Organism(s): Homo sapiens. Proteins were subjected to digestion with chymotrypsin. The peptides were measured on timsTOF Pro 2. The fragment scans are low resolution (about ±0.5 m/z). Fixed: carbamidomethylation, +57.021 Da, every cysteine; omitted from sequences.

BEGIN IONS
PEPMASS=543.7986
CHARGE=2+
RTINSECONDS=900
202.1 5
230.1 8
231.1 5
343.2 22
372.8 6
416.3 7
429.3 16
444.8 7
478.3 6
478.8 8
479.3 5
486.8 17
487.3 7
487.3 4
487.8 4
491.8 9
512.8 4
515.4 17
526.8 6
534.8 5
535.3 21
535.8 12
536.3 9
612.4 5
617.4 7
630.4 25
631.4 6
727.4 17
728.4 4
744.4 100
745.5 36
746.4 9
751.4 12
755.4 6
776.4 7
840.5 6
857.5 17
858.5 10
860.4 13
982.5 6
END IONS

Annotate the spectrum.
y6 at 744.4; y6 iso1 at 745.5; y5 at 630.4; b3 at 343.2; y6-17 at 727.4; y7 at 857.5; y8(2+) at 486.8; y4 at 515.4; y7(2+) at 429.3; y7 iso1 at 858.5; b2 at 230.1; y3 at 416.3; y7-17 at 840.5; y6(2+) at 372.8; y5 iso1 at 631.4; precursor-18(2+) at 534.8; y5-18 at 612.4; a2 at 202.1; y6-17 iso1 at 728.4

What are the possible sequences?
NDINDVKRL
Posterior probability: 99%

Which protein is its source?
Inorganic pyrophosphatase (PPA1, Q15181), residues 170 to 178.

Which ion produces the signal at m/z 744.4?
At m/z 744.4: y6, corresponding to the last 6 residues (NDVKRL), charge 1+.

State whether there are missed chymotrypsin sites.
No.

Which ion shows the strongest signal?
The signal at m/z 744.4 is annotated y6: the last 6 residues (NDVKRL), charge 1+.